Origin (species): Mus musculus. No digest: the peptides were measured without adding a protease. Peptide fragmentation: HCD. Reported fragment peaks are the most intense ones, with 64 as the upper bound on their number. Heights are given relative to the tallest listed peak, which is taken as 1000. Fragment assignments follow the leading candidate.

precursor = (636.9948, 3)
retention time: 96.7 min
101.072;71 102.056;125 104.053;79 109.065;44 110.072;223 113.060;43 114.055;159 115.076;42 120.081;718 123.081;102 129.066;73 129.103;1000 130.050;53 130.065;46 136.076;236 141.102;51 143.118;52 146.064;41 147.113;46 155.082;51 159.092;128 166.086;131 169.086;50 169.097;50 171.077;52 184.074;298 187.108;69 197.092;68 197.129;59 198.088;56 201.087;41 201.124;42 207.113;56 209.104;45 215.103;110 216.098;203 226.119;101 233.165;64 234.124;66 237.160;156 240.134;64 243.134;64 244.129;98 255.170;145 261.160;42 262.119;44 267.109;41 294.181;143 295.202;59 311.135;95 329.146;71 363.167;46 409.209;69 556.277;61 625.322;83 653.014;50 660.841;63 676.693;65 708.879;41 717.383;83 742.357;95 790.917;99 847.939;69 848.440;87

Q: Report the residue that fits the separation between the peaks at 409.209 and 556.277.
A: The observed gap, 147.068, agrees with the residue mass of phenylalanine (F), 147.068.

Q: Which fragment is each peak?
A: immonium F (120.081) | immonium H (110.072) | b1 (114.055) | y2 (294.181) | y1 (166.086) | immonium W (159.092) | immonium E (102.056) | b2 (215.103) | y12^2 (790.917) | b3-H2O (311.135) | y5 (742.357) | y13^2+i (848.440) | y9^2 (625.322) | y11^2 (717.383) | b3 (329.146) | y13^2 (847.939) | a2 (187.108) | y3 (409.209) | b2-H2O (197.092) | y10^2 (660.841) | y4 (556.277) | y5-NH3^2 (363.167)

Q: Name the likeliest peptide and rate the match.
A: (ac)-ATNFLAHEKIWFDKF (confidence 0.99)

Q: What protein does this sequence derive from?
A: Elongation factor 1-delta (Eef1d, P57776), residues 2 to 16.

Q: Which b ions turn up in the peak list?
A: b1, b2 and b3.

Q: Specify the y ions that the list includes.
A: y1, y2, y3, y4, y5, y9, y10, y11, y12 and y13.